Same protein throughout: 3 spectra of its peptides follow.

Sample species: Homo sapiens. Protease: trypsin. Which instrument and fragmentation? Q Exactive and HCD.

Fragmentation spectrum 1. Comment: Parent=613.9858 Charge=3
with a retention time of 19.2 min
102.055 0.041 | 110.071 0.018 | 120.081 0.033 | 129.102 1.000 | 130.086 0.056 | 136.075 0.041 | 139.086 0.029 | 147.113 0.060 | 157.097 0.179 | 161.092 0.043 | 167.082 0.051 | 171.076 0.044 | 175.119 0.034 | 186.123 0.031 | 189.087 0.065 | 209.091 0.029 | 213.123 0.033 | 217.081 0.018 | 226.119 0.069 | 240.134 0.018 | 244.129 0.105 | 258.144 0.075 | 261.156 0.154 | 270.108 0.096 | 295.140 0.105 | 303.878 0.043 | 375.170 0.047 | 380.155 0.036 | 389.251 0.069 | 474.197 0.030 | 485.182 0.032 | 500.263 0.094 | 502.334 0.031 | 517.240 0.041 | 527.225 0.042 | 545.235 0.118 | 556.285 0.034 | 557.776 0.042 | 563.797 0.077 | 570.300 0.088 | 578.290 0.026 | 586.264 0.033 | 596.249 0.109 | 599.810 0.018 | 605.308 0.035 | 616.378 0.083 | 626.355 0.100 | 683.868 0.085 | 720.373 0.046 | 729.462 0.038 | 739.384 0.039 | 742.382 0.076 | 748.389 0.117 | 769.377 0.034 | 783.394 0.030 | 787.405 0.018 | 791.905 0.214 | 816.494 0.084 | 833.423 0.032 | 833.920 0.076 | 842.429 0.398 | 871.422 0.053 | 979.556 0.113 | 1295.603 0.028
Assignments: y1 at 147.11, y2 at 261.16, y3 at 389.25, y4 at 502.33, y5 at 616.38, y6 at 729.46, y7 at 816.49, y8 at 979.56, y11(2+) at 626.36, y12(2+) at 683.87, y13(2+) at 748.39, y14(2+) at 791.91, y15(2+) at 842.43, b2 at 157.10, b3 at 258.14, y1-17 at 130.09, y2-17 at 244.13, y13-18(2+) at 739.38, y14-17(2+) at 783.39, y15-18(2+) at 833.42, y15-17(2+) at 833.92, b2-18 at 139.09, b3-18 at 240.13, a2 at 129.10, internal TS-28 at 161.09, internal TS-18 at 171.08, internal GK at 186.12, internal TS at 189.09, internal SE at 217.08, imm(E) at 102.06, imm(Y) at 136.08
Hits:
- GVTSEDSGKYSINIKNK | 99%

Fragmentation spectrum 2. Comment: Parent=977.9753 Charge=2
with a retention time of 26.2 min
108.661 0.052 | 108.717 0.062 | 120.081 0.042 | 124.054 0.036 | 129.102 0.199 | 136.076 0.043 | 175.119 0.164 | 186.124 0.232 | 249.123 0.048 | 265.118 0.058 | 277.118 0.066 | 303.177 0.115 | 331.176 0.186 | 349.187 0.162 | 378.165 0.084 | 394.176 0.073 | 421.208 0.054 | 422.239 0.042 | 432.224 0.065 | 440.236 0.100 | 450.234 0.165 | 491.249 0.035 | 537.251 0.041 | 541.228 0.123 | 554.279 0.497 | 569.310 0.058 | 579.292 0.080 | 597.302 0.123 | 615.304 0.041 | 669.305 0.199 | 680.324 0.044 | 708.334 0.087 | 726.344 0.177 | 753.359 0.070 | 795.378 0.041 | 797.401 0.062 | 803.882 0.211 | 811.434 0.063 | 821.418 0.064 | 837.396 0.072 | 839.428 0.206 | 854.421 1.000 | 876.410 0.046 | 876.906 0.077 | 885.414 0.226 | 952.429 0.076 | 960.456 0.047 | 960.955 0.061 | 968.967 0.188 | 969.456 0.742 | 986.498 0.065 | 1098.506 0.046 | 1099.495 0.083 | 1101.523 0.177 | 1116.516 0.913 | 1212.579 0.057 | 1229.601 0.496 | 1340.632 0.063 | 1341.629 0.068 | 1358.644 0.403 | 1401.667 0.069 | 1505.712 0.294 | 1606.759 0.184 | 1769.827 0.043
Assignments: y1 at 175.12, y2 at 303.18, y3 at 440.24, y4 at 554.28, y5 at 669.31, y6 at 797.40, y7 at 854.42, y8 at 969.46, y9 at 1116.52, y10 at 1229.60, y10(2+) at 615.30, y11 at 1358.64, y12 at 1505.71, y12(2+) at 753.36, y13 at 1606.76, y13(2+) at 803.88, y14 at 1769.83, y14(2+) at 885.41, b2 at 186.12, b3 at 349.19, b4 at 450.23, b5 at 597.30, b6 at 726.34, b7 at 839.43, b8 at 986.50, b9 at 1101.52, b12 at 1401.67, y4-17 at 537.25, y7-17 at 837.40, y8-17 at 952.43, y9-18 at 1098.51, y9-17 at 1099.50, y10-17 at 1212.58, y11-18 at 1340.63, y11-17 at 1341.63, y13-17(2+) at 795.38, y14-18(2+) at 876.41, y14-17(2+) at 876.91, b3-18 at 331.18, b4-18 at 432.22, b5-18 at 579.29, b6-18 at 708.33, b7-18 at 821.42, a4 at 422.24, a5 at 569.31, a7 at 811.43, p-18(2+) at 968.97, internal TF at 249.12, internal YT at 265.12, internal FE at 277.12, internal TFE at 378.17, internal TFEI at 491.25, internal YTFE at 541.23, imm(F) at 120.08, imm(Y) at 136.08
Hits:
- GKYTFEIFDGKDNHQR | 99%

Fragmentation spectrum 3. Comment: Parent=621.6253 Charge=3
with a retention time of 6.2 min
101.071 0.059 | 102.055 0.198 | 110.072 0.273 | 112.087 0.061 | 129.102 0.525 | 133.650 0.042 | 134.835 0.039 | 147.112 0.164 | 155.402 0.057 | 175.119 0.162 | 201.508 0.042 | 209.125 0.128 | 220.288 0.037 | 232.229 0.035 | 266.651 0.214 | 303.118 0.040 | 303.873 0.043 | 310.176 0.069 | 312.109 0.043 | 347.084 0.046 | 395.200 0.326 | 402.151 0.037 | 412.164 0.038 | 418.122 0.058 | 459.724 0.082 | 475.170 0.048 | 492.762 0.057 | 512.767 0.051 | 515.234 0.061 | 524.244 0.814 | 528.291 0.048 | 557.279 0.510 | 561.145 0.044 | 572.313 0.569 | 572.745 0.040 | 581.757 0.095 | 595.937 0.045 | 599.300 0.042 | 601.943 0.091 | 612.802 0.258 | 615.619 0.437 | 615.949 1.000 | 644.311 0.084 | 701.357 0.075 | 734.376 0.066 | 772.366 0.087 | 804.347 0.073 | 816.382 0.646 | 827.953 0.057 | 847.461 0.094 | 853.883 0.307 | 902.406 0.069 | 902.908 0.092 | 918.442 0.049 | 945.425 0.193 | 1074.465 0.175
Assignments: y1 at 175.12, y4(2+) at 266.65, y6(2+) at 395.20, y7 at 918.44, y7(2+) at 459.72, y8(2+) at 524.24, y9(2+) at 581.76, y13(2+) at 804.35, y14(2+) at 853.88, b5 at 572.31, b6 at 701.36, b7 at 816.38, b8 at 945.43, b9 at 1074.47, y5-17 at 644.31, y6-17 at 772.37, y8-18(2+) at 515.23, p-18(3+) at 615.62, p-17(3+) at 615.95, imm(Q) at 101.07, imm(E) at 102.06, imm(R-17) at 112.09
Hits:
- RVSTQEDEEQENRSR | 99%

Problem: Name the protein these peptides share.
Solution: Myomesin-2 (MYOM2, P54296).

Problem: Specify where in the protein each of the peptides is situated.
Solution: RVSTQEDEEQENRSR (74-88), GKYTFEIFDGKDNHQR (1299-1314), GVTSEDSGKYSINIKNK (1407-1423).

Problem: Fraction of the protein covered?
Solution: 3% of the protein: 48 of 1465 residues.